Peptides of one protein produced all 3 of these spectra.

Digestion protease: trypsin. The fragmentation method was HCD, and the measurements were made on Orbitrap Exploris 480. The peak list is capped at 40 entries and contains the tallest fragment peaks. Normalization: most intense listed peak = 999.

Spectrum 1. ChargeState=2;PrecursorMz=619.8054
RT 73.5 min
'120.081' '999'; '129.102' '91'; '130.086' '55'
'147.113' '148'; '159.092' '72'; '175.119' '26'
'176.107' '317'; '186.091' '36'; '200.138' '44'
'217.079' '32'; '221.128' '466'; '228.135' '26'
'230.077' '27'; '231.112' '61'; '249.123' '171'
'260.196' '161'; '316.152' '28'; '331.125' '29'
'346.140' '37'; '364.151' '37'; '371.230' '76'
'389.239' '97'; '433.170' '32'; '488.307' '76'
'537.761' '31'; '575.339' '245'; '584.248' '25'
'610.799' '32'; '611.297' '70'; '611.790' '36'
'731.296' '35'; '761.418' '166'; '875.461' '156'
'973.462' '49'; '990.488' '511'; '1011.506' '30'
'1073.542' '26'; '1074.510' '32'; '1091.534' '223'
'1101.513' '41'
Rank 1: FTDNWSVELK - 99%
Fragment annotation: 120.081 [imm F] | 990.488 [y8] | 221.128 [a2] | 575.339 [y5] | 1091.534 [y9] | 249.123 [b2] | 761.418 [y6] | 260.196 [y2] | 875.461 [y7] | 147.113 [y1] | 389.239 [y3] | 129.102 [y1-18] | 488.307 [y4] | 371.230 [y3-18] | 159.092 [imm W] | 611.297 [precursor-17^2+] | 231.112 [b2-18] | 130.086 [y1-17] | 973.462 [y8-17] | 346.140 [b3-18] | 364.151 [b3] | 610.799 [precursor-18^2+] | 537.761 [y9-17^2+] | 331.125 [int TDN] | 316.152 [int SVE] | 230.077 [int DN]

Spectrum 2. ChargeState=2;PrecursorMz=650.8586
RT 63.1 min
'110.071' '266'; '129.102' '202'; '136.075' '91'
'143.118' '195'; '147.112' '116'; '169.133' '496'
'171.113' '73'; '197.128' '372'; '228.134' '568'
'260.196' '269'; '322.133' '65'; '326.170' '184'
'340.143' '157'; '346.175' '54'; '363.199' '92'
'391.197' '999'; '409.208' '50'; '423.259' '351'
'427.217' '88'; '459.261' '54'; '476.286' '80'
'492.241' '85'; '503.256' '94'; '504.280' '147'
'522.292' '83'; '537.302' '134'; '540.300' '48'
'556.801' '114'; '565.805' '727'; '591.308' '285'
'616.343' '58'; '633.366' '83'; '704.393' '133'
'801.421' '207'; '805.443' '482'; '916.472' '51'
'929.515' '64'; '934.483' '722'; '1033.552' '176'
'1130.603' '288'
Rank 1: AVPVETIVETSR - 99%
Fragment annotation: 565.805 [y10^2+] | 934.483 [y8] | 805.443 [y7] | 1130.603 [y10] | 591.308 [y5] | 143.118 [a2] | 326.170 [int PVE] | 1033.552 [y9] | 704.393 [y6] | 556.801 [y10-18^2+] | 363.199 [y3] | 427.217 [int PVET] | 492.241 [y4] | 171.113 [b2] | 346.175 [y3-17] | 916.472 [y8-18] | 540.300 [int PVETI]
Apparently also in the isolation window: AMHPVLEELKGQIGEAAR (3+), giving 340.143 [b3] | 503.256 [y5] | 616.343 [y6] | 801.421 [y8] | 929.515 [y9]

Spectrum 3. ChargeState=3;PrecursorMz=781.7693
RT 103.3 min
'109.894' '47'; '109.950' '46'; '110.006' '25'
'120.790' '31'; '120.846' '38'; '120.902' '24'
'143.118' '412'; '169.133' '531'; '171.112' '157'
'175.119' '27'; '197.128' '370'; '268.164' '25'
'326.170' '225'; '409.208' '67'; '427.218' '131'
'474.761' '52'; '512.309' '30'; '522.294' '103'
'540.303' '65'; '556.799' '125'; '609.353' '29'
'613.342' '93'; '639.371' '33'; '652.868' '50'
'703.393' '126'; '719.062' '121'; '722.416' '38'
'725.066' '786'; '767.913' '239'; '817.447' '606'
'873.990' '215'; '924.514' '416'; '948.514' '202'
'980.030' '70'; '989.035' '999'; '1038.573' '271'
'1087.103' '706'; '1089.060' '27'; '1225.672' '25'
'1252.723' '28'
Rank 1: AVPVETIVETSRIPESIVTFR - 99%
Fragment annotation: 989.035 [y17^2+] | 725.066 [y19^3+] | 1087.103 [y19^2+] | 817.447 [y14^2+] | 169.133 [int VP-28] | 924.514 [y16^2+] | 143.118 [a2] | 197.128 [int VP] | 1038.573 [y18^2+] | 767.913 [y13^2+] | 326.170 [int PVE] | 873.990 [y15^2+] | 948.514 [y8] | 171.112 [b2] | 427.218 [int PVET] | 703.393 [y12^2+] | 980.030 [y17-18^2+] | 540.303 [int PVETI] | 474.761 [y8^2+] | 652.868 [y11^2+] | 722.416 [y6] | 639.371 [int PVETIV] | 609.353 [y10^2+] | 175.119 [y1] | 268.164 [b3]

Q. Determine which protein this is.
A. OmpA family protein (DWX27_07550, A0A3E4KW00, Bacteroides intestinalis).

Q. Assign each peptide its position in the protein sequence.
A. FTDNWSVELK (28-37), AVPVETIVETSR (257-268), AVPVETIVETSRIPESIVTFR (257-277).

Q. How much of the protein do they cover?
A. Coverage = 31/376 residues = 8%.